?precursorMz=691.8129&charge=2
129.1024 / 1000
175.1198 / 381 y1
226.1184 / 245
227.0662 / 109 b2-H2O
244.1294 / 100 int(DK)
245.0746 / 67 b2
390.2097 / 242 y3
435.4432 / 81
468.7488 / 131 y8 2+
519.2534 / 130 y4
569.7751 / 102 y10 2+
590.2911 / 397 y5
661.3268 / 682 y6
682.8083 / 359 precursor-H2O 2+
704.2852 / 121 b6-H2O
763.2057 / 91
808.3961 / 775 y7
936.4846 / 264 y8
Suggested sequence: EDSDKFAAESQR (99%)
Formula: C56H87N17O24 | Theoretical neutral mass: 1381.6110 Da | Mass error: +0.2 ppm | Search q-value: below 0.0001 | From protein: acetyl-CoA C-acyltransferase (MXAN_5135, Q1D234) | Protein's organism: Myxococcus xanthus

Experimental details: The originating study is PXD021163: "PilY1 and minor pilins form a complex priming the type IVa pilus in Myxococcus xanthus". The sample derives from Myxococcus xanthus DK 1622. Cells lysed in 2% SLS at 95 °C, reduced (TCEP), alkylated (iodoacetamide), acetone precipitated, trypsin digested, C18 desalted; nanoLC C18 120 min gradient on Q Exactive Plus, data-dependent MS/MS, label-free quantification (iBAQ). Sample details: strain: DK1622 derivative. Digestion of the proteins employed trypsin.